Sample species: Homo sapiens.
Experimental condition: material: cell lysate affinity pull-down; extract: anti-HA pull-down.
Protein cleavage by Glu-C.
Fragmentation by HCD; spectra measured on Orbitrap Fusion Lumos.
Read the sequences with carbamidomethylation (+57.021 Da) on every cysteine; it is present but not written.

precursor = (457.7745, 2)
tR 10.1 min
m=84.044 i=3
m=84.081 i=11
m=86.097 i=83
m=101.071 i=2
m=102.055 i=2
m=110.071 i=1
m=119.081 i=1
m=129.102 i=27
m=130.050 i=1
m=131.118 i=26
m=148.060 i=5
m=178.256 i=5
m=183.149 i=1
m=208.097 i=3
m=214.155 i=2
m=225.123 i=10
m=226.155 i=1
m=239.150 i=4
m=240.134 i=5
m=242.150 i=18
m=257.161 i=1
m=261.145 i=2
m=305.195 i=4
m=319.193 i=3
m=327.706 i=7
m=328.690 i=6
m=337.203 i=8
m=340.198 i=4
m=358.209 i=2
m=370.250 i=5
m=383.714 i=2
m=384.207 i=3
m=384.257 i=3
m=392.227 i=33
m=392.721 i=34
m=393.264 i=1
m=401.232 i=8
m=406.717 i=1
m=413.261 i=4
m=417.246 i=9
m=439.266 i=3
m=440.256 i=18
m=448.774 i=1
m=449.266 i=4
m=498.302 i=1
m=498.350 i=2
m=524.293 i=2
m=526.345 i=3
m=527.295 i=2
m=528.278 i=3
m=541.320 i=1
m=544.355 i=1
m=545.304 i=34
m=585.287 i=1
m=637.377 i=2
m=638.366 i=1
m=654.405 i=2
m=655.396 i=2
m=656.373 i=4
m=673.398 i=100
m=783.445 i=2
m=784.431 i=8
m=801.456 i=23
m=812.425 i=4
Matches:
1. IQKQRIE 99%
Mods: none
Chemical formula: C39H71N13O12
Monoisotopic mass: 913.5345 Da
Explained intensity: 76%
Backbone bonds with an ion: 6 of 6
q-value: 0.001
Order taken from the database: none
Fragment matches: y1 at 148.060, y2 at 261.145, y3 at 417.246, y4 at 545.304, y5 at 673.398, y5(2+) at 337.203, y6 at 801.456, y6(2+) at 401.232, b2 at 242.150, b4 at 498.302, b5 at 654.405, b5(2+) at 327.706, y1-H2O at 130.050, y4-H2O at 527.295, y4-NH3 at 528.278, y5-NH3 at 656.373, y5-NH3(2+) at 328.690, y6-H2O at 783.445, y6-NH3 at 784.431, y6-H2O(2+) at 392.227, y6-NH3(2+) at 392.721, b2-NH3 at 225.123, b5-NH3 at 637.377, b5-NH3(2+) at 319.193, a2 at 214.155, precursor-H2O(2+) at 448.774, internal QK at 257.161, internal KQR at 413.261, internal KQRI at 526.345, internal QKQR at 541.320, Imm-E-H2O at 84.044, Imm-K-NH3 at 84.081, Imm-L/I at 86.097, Imm-Q at 101.071, Imm-E at 102.055